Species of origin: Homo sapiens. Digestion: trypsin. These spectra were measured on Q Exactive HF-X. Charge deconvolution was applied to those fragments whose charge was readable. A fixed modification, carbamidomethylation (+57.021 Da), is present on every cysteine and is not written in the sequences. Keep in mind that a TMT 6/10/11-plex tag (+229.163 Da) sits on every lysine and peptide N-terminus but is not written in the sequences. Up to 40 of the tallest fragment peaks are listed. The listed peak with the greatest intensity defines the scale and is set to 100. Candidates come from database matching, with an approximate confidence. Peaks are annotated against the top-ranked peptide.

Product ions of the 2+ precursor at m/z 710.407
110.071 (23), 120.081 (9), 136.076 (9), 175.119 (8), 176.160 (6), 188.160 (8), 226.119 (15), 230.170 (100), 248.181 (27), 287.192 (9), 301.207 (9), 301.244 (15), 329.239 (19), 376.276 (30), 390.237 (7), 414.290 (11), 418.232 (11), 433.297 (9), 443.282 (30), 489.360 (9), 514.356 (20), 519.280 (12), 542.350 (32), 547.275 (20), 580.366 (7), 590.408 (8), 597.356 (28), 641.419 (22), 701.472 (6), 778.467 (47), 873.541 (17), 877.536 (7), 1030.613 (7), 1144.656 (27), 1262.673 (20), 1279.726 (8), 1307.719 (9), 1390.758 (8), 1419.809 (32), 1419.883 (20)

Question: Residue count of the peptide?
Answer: The peptide is 8 residues long.

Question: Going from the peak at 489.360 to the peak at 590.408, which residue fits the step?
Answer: The difference is 101.048, which corresponds to threonine (T), residue mass 101.048.

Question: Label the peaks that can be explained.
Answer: 230.170 = intact tag, 287.192 = b1+, 376.276 = y1+, 390.237 = a2+, 418.232 = b2+, 489.360 = y2+, 519.280 = a3+, 547.275 = b3+, 590.408 = y3+, 873.541 = y5+, 1419.809 = precursor+

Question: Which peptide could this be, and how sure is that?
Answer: GMEPWTLK [99%]